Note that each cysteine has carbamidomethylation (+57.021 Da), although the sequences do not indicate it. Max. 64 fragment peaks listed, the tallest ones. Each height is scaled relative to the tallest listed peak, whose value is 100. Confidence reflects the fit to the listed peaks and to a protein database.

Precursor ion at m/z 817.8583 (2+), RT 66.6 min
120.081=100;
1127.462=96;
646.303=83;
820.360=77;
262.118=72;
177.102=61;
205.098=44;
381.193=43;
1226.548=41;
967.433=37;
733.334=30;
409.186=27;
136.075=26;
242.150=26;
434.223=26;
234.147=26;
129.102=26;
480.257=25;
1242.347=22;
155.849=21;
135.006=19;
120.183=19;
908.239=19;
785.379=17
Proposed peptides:
1) GFGFVCFSSPDEASK (high)
Modifications: only the fixed ones; Chemical formula: C73H103N17O24S; Theoretical neutral mass: 1633.7083 Da; Error: -3.8 ppm; Cleavages seen: 10 of 14; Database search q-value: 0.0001; Source protein: Polyadenylate-binding protein (ASPBRDRAFT_119992, A0A1L9UU64)
Peaks accounted for: {"234.147": "y2 +SK", "434.223": "y4 +EA", "646.303": "y6 +PD", "733.334": "y7 +S", "820.360": "y8 +S", "967.433": "y9 +F", "1127.462": "y10 +C", "205.098": "b2 +GF", "262.118": "b3 +G", "409.186": "b4 +F", "129.102": "y1-H2O", "177.102": "a2", "381.193": "a4", "120.081": "immonium F"}

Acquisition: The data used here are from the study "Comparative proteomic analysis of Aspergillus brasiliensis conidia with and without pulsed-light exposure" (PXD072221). Taxon: Aspergillus brasiliensis CBS 101740. Conditions of this sample: strain: CBS 101740; material: conidia; treatment: untreated control; dose: 0 J/cm2. The protein sample was treated with trypsin for digestion. Spectra from Q Exactive HF.